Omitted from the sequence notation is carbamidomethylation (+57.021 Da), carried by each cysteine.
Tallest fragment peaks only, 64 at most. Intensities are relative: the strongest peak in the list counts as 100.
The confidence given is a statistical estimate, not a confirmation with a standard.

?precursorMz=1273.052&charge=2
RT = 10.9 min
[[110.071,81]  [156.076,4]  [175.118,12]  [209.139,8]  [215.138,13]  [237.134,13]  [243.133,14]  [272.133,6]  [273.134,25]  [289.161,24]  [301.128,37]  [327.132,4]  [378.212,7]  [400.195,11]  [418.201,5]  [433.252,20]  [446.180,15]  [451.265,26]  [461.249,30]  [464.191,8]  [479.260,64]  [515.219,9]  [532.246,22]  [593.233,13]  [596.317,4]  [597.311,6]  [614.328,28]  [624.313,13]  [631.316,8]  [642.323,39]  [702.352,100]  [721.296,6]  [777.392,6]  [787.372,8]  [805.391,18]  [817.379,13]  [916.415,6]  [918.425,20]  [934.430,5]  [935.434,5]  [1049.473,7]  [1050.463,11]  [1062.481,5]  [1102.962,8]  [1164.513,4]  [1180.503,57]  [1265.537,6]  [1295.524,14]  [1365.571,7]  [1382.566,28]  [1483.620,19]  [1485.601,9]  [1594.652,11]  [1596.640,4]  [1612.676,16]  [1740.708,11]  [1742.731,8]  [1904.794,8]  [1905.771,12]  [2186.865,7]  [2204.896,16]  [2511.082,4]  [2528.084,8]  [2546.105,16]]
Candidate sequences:
#1 ELVHYYEQTSDMMTDAVNENR - 99%
Modifications: none | Formula: C106H161N29O40S2 | Calculated monoisotopic mass: 2544.0897 Da | Explained intensity: 81% | Bond coverage: 18 of 20
Interpreted peaks: 175.118 -> y1 | 289.161 -> y2 | 418.201 -> y3 | 532.246 -> y4 | 631.316 -> y5 | 702.352 -> y6 | 817.379 -> y7 | 918.425 -> y8 | 1049.473 -> y9 | 1180.503 -> y10 | 1295.524 -> y11 | 1382.566 -> y12 | 1483.620 -> y13 | 1740.708 -> y15 | 243.133 -> b2 | 479.260 -> b4 | 642.323 -> b5 | 805.391 -> b6 | 934.430 -> b7 | 1062.481 -> b8 | 272.133 -> y2-NH3 | 400.195 -> y3-H2O | 515.219 -> y4-NH3 | 1594.652 -> y14-NH3 | 2186.865 -> y18-NH3 | 461.249 -> b4-H2O | 624.313 -> b5-H2O | 787.372 -> b6-H2O | 916.415 -> b7-H2O | 215.138 -> a2 | 451.265 -> a4 | 614.328 -> a5 | 777.392 -> a6 | 209.139 -> int VH-CO | 237.134 -> int VH | 273.134 -> int HY-CO | 301.128 -> int HY | 327.132 -> int YY | 464.191 -> int HYY | 593.233 -> int HYYE | 110.071 -> immonium H | 935.434 -> b7 isotope

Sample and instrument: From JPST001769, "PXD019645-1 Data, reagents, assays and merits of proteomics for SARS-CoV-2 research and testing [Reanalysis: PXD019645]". Digestion of the proteins employed trypsin. Spectra were acquired on Orbitrap Fusion Lumos.